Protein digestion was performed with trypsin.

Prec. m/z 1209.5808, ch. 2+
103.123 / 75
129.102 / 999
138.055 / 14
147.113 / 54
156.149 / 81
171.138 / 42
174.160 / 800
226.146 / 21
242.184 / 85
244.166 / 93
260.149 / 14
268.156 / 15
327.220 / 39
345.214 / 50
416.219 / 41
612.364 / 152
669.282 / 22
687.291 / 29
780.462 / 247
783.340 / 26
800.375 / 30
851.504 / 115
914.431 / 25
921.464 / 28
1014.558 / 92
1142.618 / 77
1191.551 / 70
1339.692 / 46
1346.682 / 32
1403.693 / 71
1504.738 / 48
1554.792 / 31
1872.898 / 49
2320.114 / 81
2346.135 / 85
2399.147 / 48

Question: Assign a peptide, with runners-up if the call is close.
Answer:
1. IGENDTGLNTGGM[Oxidation]GAYAPAPVATPK, probability 0.99

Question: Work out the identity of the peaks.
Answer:
129.102 → y1-H2O
780.462 → y8
612.364 → y6
851.504 → y9
244.166 → y2
1014.558 → y10
1142.618 → y12
1403.693 → y15
147.113 → y1
345.214 → y3
1872.898 → y20-NH3
1504.738 → y16
1339.692 → y15-CH4SO
1346.682 → y14
1554.792 → y17-CH4SO
800.375 → b8
687.291 → b7
783.340 → b8-NH3
914.431 → b9
669.282 → b7-H2O

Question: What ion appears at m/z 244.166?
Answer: That peak, m/z 244.166, is y2: the last 2 residues (PK), charge 1+.

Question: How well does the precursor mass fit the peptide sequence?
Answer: The theoretical m/z is 1209.5839, which gives an error of -2.6 ppm.

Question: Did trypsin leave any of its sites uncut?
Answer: No missed sites.

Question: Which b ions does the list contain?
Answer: b7, b8 and b9.